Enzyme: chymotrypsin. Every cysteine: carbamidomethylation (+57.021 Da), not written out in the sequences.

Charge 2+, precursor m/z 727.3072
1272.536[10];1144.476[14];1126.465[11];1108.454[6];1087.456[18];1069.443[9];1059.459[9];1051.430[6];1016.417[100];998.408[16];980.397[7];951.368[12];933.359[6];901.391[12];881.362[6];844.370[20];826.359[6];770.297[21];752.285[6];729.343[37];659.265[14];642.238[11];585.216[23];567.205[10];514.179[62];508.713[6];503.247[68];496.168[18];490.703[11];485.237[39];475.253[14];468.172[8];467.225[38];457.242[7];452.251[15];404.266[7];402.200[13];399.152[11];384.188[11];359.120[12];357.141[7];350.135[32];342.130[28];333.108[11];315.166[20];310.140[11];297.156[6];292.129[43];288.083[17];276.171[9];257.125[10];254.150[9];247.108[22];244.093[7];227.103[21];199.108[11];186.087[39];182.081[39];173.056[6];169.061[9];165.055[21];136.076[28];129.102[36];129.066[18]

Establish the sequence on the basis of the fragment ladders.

The precursor appears at m/z 727.3072 with charge 2+; its neutral mass is 1452.600 Da.

For the y series, read from the C-terminus and start from water plus a proton (19.018):
y1 182.081: +163.063 = Y
y2 310.140: +128.059 = Q
y ion 951.368: +641.228 = residues not identified by this step
From: last y ion; to: whole peptide (MH+); difference: 502.24 = residues not identified by this step

The b ions, taken from the N-terminus, build up from a proton (1.007):
b ion 315.166: +314.159 = maybe K + W; order not shown
b ion 402.200: +87.034 = S
b ion 503.247: +101.047 = T
b ion 729.343: +226.096 = maybe E + P; order not shown
b ion 844.370: +115.027 = D
b ion 901.391: +57.021 = G
b ion 1016.417: +115.026 = D
b ion 1087.456: +71.039 = A
b ion 1144.476: +57.020 = G
b ion 1272.536: +128.060 = Q
Remainder from the last b ion to MH+ minus water: 163.06 = Y

What the steps support is {314.159}ST{226.096}DGDAGQY; they leave the rest open.

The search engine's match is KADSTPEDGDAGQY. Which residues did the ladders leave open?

314.159 = KAD (calculated 314.159)
226.096 = PE (calculated 226.095)
Whole peptide: calculated 1452.600 Da, measured 1452.600.

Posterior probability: 0.99
Annotation:
1016.417,b10
503.247,b5
514.179,int(PEDGD)
292.129,y2-H2O
186.087,int(GQ)
182.081,y1
485.237,b5-H2O
729.343,b7
350.135,y3-NH3
342.130,int(PED)
136.076,imm(Y)
585.216,int(PEDGDA)
227.103,int(PE)
315.166,b3
844.370,b8
129.066,int(AG)
1087.456,b11
288.083,int(DGD)
998.408,b10-H2O
475.253,a5
1144.476,b12
402.200,b4
901.391,b9
359.120,int(DGDA)
951.368,y9
310.140,y2
199.108,int(TP)
399.152,int(PEDG)
384.188,b4-H2O
1126.465,b12-H2O
1272.536,b13
257.125,int(AGQ)
1069.443,b11-H2O
1059.459,a11
244.093,int(GDA)
297.156,b3-H2O
173.056,int(DG)
826.359,b8-H2O
933.359,y9-H2O
508.713,b10++